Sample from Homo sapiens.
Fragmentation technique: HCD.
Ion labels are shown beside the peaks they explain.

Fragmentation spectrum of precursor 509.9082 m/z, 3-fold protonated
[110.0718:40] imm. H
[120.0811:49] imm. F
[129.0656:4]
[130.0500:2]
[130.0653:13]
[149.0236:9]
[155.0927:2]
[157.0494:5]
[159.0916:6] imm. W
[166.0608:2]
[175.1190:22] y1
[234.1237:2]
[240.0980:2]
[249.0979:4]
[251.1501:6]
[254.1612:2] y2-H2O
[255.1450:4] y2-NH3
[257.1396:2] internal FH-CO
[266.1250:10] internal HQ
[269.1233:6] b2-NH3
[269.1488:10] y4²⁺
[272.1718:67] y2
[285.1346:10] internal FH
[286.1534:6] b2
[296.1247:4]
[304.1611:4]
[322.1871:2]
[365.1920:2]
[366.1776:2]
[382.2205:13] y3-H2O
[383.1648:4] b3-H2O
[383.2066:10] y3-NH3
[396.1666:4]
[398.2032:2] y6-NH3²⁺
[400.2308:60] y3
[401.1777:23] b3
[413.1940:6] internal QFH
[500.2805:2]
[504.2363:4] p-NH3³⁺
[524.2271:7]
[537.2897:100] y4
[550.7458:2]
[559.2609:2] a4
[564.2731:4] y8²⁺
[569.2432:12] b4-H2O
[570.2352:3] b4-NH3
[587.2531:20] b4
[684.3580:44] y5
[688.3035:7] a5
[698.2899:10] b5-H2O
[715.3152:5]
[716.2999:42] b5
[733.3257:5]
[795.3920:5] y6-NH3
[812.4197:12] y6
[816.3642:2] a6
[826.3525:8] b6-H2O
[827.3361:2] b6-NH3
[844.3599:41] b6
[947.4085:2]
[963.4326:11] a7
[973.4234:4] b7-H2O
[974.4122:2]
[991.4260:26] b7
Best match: ERDWEQFHQPR
Confidence in the match: very high, 99%
Mods: none | Explained intensity: 89% | Observed mass: 1526.703 Da | Residues whose order the peaks leave open: E1-R2